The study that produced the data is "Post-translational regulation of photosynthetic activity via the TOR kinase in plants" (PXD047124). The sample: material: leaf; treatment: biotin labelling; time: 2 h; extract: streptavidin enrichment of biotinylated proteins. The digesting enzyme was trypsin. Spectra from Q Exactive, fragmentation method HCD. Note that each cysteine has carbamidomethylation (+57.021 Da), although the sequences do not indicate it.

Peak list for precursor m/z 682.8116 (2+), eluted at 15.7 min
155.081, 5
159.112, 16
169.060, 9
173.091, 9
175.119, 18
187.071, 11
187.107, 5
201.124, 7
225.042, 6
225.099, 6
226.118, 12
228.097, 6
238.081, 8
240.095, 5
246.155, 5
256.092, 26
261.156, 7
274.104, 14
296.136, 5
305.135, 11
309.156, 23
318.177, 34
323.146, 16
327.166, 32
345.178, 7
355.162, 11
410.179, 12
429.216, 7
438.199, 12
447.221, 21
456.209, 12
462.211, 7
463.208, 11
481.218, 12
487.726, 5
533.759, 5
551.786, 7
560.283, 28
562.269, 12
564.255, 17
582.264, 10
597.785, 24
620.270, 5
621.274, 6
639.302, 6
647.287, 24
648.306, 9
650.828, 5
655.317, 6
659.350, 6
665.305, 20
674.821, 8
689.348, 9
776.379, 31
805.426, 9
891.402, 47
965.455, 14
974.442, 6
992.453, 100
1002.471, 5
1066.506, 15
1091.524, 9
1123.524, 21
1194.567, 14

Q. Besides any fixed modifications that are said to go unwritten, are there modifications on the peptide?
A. No modifications to list.

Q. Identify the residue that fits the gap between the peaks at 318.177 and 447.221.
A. The peaks are 129.044 apart, matching glutamate (E) with residue mass 129.043.

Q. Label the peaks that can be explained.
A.
261.156	y2 +NK
318.177	y3 +G
447.221	y4 +E
689.348	y6 +EI
345.178	y6++
776.379	y7 +S
891.402	y8 +D
992.453	y9 +T
1091.524	y10 +V
187.071	b2 +EG
274.104	b3 +S
974.442	y9-H2O
487.726	y9-H2O++
169.060	b2-H2O
256.092	b3-H2O
355.162	b4-H2O
456.209	b5-H2O
159.112	SV-CO internal
187.107	SV internal
201.124	VT internal

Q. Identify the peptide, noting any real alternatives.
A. EGSVTDSEIEGNK
Confidence in the match: 99%

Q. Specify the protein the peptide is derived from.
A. Isoflavone 2'-hydroxylase-like (LOC104242824, A0A1U7YBQ6, Nicotiana sylvestris), residues 272 to 284.